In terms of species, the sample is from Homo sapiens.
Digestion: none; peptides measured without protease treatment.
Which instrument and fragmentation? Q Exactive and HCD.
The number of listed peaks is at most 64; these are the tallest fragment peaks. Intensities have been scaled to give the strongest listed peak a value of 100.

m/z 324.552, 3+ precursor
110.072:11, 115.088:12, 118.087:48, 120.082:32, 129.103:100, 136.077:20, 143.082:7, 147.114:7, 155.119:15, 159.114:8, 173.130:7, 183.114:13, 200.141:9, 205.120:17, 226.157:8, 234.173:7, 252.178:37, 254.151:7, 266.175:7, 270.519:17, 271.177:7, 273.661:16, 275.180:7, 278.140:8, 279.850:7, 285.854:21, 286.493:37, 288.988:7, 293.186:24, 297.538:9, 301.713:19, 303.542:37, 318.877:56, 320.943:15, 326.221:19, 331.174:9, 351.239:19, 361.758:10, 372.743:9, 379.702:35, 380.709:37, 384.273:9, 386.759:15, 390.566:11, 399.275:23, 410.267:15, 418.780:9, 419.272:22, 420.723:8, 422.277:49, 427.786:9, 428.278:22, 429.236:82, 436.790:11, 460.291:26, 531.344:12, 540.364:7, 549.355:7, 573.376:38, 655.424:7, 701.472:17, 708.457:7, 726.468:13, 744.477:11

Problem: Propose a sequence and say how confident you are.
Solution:
  KAAKIRVSV, 99%

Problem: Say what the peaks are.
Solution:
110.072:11 ?, 115.088:12 ?, 118.087:48 y1, 120.082:32 ?, 129.103:100 ?, 136.077:20 ?, 143.082:7 ?, 147.114:7 ?, 155.119:15 ?, 159.114:8 ?, 173.130:7 ?, 183.114:13 b2-17, 200.141:9 b2, 205.120:17 y2, 226.157:8 ?, 234.173:7 ?, 252.178:37 ?, 254.151:7 b3-17, 266.175:7 ?, 270.519:17 ?, 271.177:7 b3, 273.661:16 ?, 275.180:7 ?, 278.140:8 ?, 279.850:7 ?, 285.854:21 ?, 286.493:37 ?, 288.988:7 ?, 293.186:24 ?, 297.538:9 ?, 301.713:19 ?, 303.542:37 ?, 318.877:56 precursor-17^3, 320.943:15 ?, 326.221:19 b6-17^2, 331.174:9 ?, 351.239:19 y6^2, 361.758:10 ?, 372.743:9 ?, 379.702:35 ?, 380.709:37 ?, 384.273:9 b7^2, 386.759:15 y7^2, 390.566:11 ?, 399.275:23 b4, 410.267:15 ?, 418.780:9 b8-18^2, 419.272:22 b8-17^2, 420.723:8 ?, 422.277:49 y8^2, 427.786:9 b8^2, 428.278:22 ?, 429.236:82 ?, 436.790:11 ?, 460.291:26 y4, 531.344:12 ?, 540.364:7 ?, 549.355:7 ?, 573.376:38 y5, 655.424:7 ?, 701.472:17 y6, 708.457:7 ?, 726.468:13 ?, 744.477:11 ?

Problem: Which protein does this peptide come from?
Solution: General transcription factor IIH subunit 2-like protein (GTF2H2C, Q6P1K8), residues 190 to 198; it is shared, with other genes numbering 1.

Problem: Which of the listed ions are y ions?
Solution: y1, y2, y4, y5, y6, y7 and y8.

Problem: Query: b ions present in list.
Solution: b2, b3, b4, b7 and b8.